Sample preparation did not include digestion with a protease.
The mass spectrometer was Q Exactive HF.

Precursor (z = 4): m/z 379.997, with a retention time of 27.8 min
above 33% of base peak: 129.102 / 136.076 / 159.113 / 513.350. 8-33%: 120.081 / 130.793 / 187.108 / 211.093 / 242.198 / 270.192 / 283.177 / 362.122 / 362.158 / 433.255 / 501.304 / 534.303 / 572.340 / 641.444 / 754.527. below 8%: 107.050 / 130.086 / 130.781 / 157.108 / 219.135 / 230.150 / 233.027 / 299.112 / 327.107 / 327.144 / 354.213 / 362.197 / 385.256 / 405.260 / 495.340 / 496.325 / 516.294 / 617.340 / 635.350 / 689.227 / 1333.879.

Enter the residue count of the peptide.
12 residues long.

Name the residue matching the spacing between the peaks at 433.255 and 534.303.
Observed difference: 101.048. Matching residue: threonine (T). Residue mass: 101.048.

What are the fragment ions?
513.350 = y4, 641.444 = y5 +K, 754.527 = y6 +I, 270.192 = b2 +RI, 433.255 = b3 +Y, 534.303 = b4 +T, 635.350 = b5 +T, 129.102 = y1-H2O, 130.086 = y1-NH3, 495.340 = y4-H2O, 496.325 = y4-NH3, 516.294 = b4-H2O, 617.340 = b5-H2O, 242.198 = a2, 405.260 = a3, 230.150 = internal TK, 136.076 = Imm-Y

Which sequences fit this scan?
1. RIYTTKIKPRLK, 99%